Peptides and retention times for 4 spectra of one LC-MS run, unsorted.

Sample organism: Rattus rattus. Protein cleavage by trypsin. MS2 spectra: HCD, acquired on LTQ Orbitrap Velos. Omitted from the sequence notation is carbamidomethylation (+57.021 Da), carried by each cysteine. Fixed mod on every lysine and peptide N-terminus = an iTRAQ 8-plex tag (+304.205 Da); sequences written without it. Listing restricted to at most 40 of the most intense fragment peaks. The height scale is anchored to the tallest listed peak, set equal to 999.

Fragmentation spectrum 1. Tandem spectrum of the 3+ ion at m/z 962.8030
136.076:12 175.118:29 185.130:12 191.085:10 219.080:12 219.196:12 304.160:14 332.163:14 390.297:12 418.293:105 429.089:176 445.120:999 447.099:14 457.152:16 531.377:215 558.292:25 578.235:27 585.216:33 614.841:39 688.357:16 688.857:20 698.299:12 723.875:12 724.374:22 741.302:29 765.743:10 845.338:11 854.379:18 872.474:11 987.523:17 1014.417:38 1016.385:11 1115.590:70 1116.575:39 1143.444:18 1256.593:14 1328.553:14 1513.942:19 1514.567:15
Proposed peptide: IIPDEDQLM(ox)AIALECIYNCER [99%]
Interpreted peaks: y1 at 175.12, y2 at 304.16, y4 at 578.24, y5 at 741.30, y6 at 854.38, y7 at 1014.42, y8 at 1143.44, b1 at 418.29, b2 at 531.38, b6 at 987.52, b7 at 1115.59, a1 at 390.30, int(LM(ox)A) at 332.16, int(PDED) at 457.15, int(PDEDQ) at 585.22, int(PDEDQL) at 698.30, immonium Y at 136.08, b7 13C at 1116.58
Eluted at 87.1 min

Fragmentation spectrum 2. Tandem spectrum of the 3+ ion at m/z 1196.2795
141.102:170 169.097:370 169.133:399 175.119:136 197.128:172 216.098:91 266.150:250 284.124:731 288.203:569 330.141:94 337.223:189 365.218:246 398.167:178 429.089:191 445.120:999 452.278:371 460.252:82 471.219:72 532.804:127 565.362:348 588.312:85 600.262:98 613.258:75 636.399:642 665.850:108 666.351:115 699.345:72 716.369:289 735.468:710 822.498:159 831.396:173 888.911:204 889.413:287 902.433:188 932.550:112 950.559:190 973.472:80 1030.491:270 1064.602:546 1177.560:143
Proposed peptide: FLAVSQNPADVPAPVPTGSQEFGAADQQGDLR [90%]
Interpreted peaks: y1 at 175.12, y2 at 288.20, y4 at 460.25, y5 at 588.31, y6 at 716.37, y7 at 831.40, y8 at 902.43, y9 at 973.47, y10 at 1030.49, y11 at 1177.56, y17^2 at 888.91, b1 at 452.28, b2 at 565.36, b3 at 636.40, b4 at 735.47, b5 at 822.50, b6 at 950.56, b7 at 1064.60, y6-17 at 699.35, b6-18 at 932.55, int(PA-28) at 141.10, int(PA) at 169.10, int(VP-28) at 169.13, int(VP) at 197.13, int(SQ) at 216.10, int(PAP) at 266.15, int(PAD) at 284.12, int(SQN) at 330.14, int(VPAP) at 365.22, int(NPAD) at 398.17, int(PTGSQ) at 471.22, int(PTGSQE) at 600.26, y17^2 13C at 889.41
Eluted at 74.3 min

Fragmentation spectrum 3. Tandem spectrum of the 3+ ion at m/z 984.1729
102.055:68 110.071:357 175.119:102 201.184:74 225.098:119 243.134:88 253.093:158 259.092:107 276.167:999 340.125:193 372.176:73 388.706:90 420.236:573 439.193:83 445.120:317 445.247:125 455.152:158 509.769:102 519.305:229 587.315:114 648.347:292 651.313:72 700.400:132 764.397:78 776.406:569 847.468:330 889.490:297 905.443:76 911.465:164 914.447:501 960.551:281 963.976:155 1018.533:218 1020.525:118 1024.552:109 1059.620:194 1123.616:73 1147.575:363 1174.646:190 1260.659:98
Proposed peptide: DVEQLEELIDSHDVIFLLM(ox)DTR [99%]
Interpreted peaks: y1 at 175.12, y2 at 276.17, y5 at 651.31, y6 at 764.40, y7 at 911.47, y8 at 1024.55, y9 at 1123.62, b1 at 420.24, b2 at 519.31, b3 at 648.35, b4 at 776.41, b5 at 889.49, b6 at 1018.53, b7 at 1147.58, b8 at 1260.66, b13^2 at 914.45, b14^2 at 963.98, b15^2 at 1020.53, y5-64 at 587.32, y6-64 at 700.40, y7-64 at 847.47, y8-64 at 960.55, y9-64 at 1059.62, y10-64 at 1174.65, b13-18^2 at 905.44, int(SH) at 225.10, int(LE) at 243.13, int(HD) at 253.09, int(EE) at 259.09, int(DSH) at 340.13, int(LEE) at 372.18, int(SHDV) at 439.19, int(DSHD) at 455.15, immonium E at 102.06, immonium H at 110.07
Eluted at 92.5 min

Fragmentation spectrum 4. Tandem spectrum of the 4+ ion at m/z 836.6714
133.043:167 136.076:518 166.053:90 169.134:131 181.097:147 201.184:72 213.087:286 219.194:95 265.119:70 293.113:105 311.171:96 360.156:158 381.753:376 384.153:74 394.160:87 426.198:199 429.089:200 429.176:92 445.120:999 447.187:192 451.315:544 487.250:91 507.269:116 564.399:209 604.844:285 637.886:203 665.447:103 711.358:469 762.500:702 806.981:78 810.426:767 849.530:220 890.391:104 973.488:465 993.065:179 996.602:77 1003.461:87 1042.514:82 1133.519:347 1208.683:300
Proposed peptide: SDGFVYCPVNDATYEIPDFSPTIK [99%]
Interpreted peaks: y1 at 451.32, y2 at 564.40, y3 at 665.45, y4 at 762.50, y4^2 at 381.75, y5 at 849.53, y6 at 996.60, y8 at 1208.68, y8^2 at 604.84, b2 at 507.27, b4 at 711.36, b5 at 810.43, b6 at 973.49, b7 at 1133.52, int(PD) at 213.09, int(TY) at 265.12, int(YE) at 293.11, int(PVN) at 311.17, int(PDF) at 360.16, int(TYE) at 394.16, int(PVND) at 426.20, int(PDFS) at 447.19, immonium C(cam) at 133.04, immonium Y at 136.08
Eluted at 78.7 min